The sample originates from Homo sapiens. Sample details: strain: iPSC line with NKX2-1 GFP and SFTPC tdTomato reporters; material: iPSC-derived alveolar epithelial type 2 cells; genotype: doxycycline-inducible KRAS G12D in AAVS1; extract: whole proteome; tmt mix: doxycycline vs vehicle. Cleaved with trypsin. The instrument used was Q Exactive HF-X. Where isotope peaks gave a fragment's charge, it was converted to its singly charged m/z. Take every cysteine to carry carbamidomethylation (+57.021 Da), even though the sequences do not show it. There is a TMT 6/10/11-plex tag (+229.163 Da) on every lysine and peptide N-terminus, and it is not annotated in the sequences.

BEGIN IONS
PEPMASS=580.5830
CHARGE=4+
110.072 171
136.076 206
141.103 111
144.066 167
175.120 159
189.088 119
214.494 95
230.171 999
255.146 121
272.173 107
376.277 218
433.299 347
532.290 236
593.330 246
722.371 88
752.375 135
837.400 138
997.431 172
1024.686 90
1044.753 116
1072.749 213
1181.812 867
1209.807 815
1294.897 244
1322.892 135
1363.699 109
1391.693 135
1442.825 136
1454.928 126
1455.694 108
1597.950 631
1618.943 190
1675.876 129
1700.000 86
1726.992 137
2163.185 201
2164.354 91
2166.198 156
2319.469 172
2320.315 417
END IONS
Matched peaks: y1 = 376.28, y2 = 433.30, y3 = 593.33, y4 = 722.37, y5 = 837.40, y6 = 997.43, b3 = 1072.75, b4 = 1209.81, b5 = 1322.89, b7 = 1597.95, b8 = 1726.99, a3 = 1044.75, a4 = 1181.81, a5 = 1294.90, immonium H = 110.07, tag ion = 230.17
Proposed peptide: KKQHICDECGK
Est. probability: 0.99
PTMs: only the fixed ones | Elemental formula: C88[13C]16H175N23[15N]4O27S2 | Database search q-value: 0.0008 | Protein match: Zinc finger protein 24 (ZNF24, P17028) | Location: 248-258 | Taxon: Homo sapiens | Residues whose order the peaks leave open: K1-Q3